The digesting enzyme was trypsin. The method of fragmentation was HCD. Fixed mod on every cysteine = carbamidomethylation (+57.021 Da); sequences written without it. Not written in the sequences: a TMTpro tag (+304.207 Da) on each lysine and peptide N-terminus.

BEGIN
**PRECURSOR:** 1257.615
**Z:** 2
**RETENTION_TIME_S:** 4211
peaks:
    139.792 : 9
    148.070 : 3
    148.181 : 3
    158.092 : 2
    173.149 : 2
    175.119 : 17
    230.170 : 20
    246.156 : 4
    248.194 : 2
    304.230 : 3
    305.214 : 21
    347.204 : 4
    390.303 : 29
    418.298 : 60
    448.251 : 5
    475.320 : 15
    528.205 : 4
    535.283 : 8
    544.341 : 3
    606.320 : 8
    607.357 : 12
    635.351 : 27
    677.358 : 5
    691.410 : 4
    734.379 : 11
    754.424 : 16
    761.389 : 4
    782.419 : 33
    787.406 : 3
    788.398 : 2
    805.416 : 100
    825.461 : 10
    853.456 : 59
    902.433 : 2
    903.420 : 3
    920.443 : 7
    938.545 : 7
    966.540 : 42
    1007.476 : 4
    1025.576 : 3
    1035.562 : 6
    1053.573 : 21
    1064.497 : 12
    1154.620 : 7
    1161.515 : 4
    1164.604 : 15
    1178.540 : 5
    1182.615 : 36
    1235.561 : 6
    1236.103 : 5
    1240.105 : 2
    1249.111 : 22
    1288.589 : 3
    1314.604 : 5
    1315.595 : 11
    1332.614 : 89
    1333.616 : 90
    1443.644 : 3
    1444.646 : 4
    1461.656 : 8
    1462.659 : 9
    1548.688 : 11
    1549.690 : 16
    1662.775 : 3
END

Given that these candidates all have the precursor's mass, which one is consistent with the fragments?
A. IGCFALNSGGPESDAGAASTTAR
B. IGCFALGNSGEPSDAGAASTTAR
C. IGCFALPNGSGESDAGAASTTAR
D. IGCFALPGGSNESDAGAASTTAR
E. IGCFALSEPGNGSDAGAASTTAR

Pick E, IGCFALSEPGNGSDAGAASTTAR. Ion types: b and y; matched: 18 for A, 18 for B, 18 for C, 18 for D and 25 for E.

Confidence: 0.99
Annotation: 805.416 y9, 1333.616 y15 isotope, 1332.614 y15, 418.298 b1, 853.456 b5, 966.540 b6, 1182.615 b8, 782.419 b4, 390.303 a1, 635.351 b3, 1249.111 parent-NH3 2+, 305.214 whole tag, 1053.573 b7, 175.119 y1, 754.424 a4, 1549.690 y17 isotope, 475.320 b2, 1164.604 b8-H2O, 607.357 a3, 1064.497 y12, 734.379 y8, 1548.688 y17, 1315.595 y15-NH3, 825.461 a5, 1462.659 y16 isotope, 606.320 y6, 535.283 y5, 1461.656 y16, 938.545 a6, 920.443 y10, 1154.620 a8, 1035.562 b7-H2O, 1235.561 y14, 1314.604 y15-H2O, 448.251 y4, 1178.540 y13, 677.358 y7, 246.156 y2, 1007.476 y11, 347.204 y3, 528.205 internal PGNGSD, 1444.646 y16-H2O isotope, 1161.515 y13-NH3, 1025.576 a7, 903.420 y10-NH3, 787.406 y9-H2O, 1443.644 y16-H2O, 158.092 y1-NH3, 902.433 y10-H2O